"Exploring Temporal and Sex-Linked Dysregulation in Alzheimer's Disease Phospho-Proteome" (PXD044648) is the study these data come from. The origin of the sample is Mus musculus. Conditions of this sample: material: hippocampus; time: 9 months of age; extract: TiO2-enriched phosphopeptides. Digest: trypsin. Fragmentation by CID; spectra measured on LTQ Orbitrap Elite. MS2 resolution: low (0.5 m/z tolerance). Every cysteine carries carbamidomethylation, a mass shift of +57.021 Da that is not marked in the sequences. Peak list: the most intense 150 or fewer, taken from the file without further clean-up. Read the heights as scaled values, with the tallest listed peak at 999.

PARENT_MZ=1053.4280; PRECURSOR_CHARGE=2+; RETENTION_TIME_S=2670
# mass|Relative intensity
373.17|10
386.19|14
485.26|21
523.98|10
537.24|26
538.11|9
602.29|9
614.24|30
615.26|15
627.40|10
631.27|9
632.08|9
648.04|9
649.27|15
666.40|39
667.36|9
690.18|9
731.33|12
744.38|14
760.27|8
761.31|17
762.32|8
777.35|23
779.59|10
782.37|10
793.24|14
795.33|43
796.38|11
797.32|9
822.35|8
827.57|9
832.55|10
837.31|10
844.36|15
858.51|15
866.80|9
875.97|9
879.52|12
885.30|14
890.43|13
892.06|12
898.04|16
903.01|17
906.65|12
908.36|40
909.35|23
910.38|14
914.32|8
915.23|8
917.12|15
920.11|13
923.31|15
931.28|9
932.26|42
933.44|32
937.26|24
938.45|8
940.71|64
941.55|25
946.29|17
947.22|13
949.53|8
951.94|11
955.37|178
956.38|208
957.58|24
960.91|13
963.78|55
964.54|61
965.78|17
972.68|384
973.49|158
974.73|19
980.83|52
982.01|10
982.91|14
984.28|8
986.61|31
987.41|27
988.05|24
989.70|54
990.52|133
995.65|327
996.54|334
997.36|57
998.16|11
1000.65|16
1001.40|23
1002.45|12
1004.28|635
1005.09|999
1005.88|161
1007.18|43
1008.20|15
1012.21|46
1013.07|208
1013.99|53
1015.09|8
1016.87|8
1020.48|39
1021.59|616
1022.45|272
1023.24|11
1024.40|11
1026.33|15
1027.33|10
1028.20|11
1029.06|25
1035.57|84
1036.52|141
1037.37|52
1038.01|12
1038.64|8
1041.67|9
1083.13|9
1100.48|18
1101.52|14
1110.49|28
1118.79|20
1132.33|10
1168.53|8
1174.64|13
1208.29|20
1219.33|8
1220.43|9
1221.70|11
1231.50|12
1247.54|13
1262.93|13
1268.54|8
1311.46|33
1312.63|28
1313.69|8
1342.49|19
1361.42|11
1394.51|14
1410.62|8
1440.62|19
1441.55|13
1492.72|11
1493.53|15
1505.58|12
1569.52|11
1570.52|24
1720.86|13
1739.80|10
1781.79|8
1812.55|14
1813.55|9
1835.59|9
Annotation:
1004.28  precursor-H3PO4++
996.54  y16++
990.52  y8-NH3
795.33  y6
932.26  b8
908.36  y7
666.40  y5
1311.46  b11
614.24  b5
1312.63  b11 M+1
537.24  y4
909.35  y7 M+1
1001.40  b9-H3PO4
777.35  y6-H2O
485.26  b4
615.26  b5 M+1
1002.45  b9-H3PO4 M+1
796.38  y6 M+1
667.36  y5 M+1
538.11  y4 M+1
What it could be: {"NRDVEM[+15.9949]GNS[+79.9663]VIEENEM[+15.9949]K": "very strong, 99%"}
PTMs: oxidation on M6, phosphorylation on S9 and oxidation on M16 | Monoisotopic mass: 2104.8443 Da | Protein match: Excitatory amino acid transporter 1 (Slc1a3, P56564)